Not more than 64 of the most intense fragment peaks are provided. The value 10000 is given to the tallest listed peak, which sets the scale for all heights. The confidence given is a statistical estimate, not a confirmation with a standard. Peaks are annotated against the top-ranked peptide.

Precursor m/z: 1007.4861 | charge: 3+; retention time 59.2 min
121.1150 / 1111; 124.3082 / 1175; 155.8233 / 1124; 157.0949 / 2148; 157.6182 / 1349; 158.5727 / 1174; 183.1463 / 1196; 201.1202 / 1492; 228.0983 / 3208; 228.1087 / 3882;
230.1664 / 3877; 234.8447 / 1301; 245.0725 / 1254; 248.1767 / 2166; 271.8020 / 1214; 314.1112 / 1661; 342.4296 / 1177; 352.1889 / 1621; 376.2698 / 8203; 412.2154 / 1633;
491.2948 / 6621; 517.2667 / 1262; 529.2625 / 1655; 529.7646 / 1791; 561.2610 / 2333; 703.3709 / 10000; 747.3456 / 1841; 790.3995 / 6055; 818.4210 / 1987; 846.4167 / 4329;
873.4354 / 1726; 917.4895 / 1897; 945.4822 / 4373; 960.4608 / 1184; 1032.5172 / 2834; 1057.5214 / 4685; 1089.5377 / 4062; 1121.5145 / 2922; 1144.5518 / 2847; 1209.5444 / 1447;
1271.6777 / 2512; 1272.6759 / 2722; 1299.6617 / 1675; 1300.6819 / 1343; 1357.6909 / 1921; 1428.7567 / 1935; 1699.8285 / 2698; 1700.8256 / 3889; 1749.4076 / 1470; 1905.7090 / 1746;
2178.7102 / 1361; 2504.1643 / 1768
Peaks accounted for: 376.2698 y1, 491.2948 y2, 703.3709 y4, 352.1889 y4++, 790.3995 y5, 1121.5145 y8, 561.2610 y8++, 2504.1643 y22, 517.2667 b5, 747.3456 b7, 846.4167 b8, 945.4822 b9, 1032.5172 b10, 1089.5377 b11, 1299.6617 b13, 1699.8285 b17, 873.4354 y6-CH4SO, 1057.5214 y8-CH4SO, 529.2625 y8-CH4SO++, 1144.5518 y9-CH4SO, 818.4210 a8, 917.4895 a9, 1271.6777 a13, 157.0949 internal GV, 201.1202 internal TV, 245.0725 internal ED, 230.1664 cleaved tag, 529.7646 y8-CH4SO++ isotope, 1272.6759 a13 isotope, 1700.8256 b17 isotope
Interpretation: TTGTRETVVSGPLGVEDISPSM(ox)SPDDK(tmt) (0.85)
Mods: oxidation on M22 and a TMT 6/10/11-plex tag on K27; Elemental formula: C123[13C]4H211N32[15N]O49S; Error: -16.3 ppm; Explained intensity: 73%; Cleavages seen: 13 of 26; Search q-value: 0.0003; Neutral mass: 3019.436 Da; Stretches of unproven order: T1-R5, E6-T7, P12-L13, G14-D17, I18-S19, P20-M22, P24-D25

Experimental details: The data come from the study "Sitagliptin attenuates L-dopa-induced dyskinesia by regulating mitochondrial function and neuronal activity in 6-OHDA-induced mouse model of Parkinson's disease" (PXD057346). Source species: Mus musculus. Recorded for this sample: run type: fraction series; material: striatum; mixed conditions: vehicle + L-dopa and sitagliptin + L-dopa; fraction: fraction 03. Enzymatic digestion was performed using trypsin. MS2 spectra: HCD, acquired on Orbitrap Exploris 240.